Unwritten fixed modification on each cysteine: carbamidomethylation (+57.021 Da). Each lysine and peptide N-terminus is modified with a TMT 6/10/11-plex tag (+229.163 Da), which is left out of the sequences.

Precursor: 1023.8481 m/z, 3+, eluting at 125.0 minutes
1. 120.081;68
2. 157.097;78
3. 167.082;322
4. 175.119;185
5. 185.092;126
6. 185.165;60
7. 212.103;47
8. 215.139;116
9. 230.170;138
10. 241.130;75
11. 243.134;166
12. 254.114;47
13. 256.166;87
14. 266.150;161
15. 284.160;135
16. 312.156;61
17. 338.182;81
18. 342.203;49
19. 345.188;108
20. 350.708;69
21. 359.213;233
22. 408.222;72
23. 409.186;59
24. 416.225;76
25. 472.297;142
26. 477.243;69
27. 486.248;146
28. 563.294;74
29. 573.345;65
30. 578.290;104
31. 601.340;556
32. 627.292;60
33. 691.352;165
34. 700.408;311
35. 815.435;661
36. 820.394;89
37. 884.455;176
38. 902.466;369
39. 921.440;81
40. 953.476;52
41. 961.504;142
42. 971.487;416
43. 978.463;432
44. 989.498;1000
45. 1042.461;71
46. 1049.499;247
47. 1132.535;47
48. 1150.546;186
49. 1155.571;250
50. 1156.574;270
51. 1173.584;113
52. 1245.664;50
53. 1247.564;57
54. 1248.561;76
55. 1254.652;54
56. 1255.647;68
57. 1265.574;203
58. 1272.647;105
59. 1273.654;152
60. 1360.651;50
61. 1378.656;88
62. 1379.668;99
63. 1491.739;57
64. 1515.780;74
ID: EIEVDSSPSVLEILDTAGTEQFASM(+15.99)R
Assignment confidence: 99%
Modifications: oxidation on M25
Elemental formula: C128[13C]4H214N31[15N]O49S
Share of listed intensity explained: 87%
Precursor neutral mass: 3068.522 Da
Order not shown by the fragments: P8-S9, L11-A17, G18-Q21, F22-A23, S24-M25
Assignments: 120.08 -> immonium F | 157.10 -> internal SP-CO | 167.08 -> internal SP-H2O | 175.12 -> y1 | 185.09 -> internal SP | 215.14 -> internal IE-CO | 230.17 -> cleaved tag | 243.13 -> internal IE | 266.15 -> internal PSV-H2O | 284.16 -> internal PSV | 342.20 -> internal IEV | 345.19 -> y3-CH4SO | 359.21 -> b1 | 409.19 -> y3 | 416.23 -> y4-CH4SO | 472.30 -> b2 | 563.29 -> y5-CH4SO | 573.35 -> a3 | 601.34 -> b3 | 627.29 -> y5 | 691.35 -> y6-CH4SO | 700.41 -> b4 | 815.44 -> b5 | 820.39 -> y7-CH4SO | 884.46 -> b6-H2O | 902.47 -> b6 | 921.44 -> y8-CH4SO | 961.50 -> a7 | 971.49 -> b7-H2O | 978.46 -> y9-CH4SO | 989.50 -> b7 | 1042.46 -> y9 | 1049.50 -> y10-CH4SO | 1150.55 -> y11-CH4SO | 1155.57 -> b9-H2O | 1156.57 -> b9-H2O M+1 | 1173.58 -> b9 | 1254.65 -> b10-H2O | 1255.65 -> b10-H2O M+1 | 1265.57 -> y12-CH4SO | 1272.65 -> b10 | 1273.65 -> b10 M+1 | 1378.66 -> y13-CH4SO | 1379.67 -> y13-CH4SO M+1 | 1491.74 -> y14-CH4SO

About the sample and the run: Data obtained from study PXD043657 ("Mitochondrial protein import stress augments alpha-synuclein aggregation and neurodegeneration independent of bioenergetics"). Species sampled: Mus musculus. Triton X-100 insoluble spinal cord fraction, EasyPep trypsin/Lys-C digestion, TMT labelling, pooled, high-pH reversed-phase fractionation into 8 fractions, 135 min nanoLC gradient, Orbitrap Fusion Lumos, MS2 at 50k resolution. Conditions of this sample: material: spinal cord, Triton X-100 insoluble fraction; extract: 0.5% Triton X-100 insoluble fraction. The proteins were cleaved with trypsin. Data were collected on Orbitrap Fusion Lumos.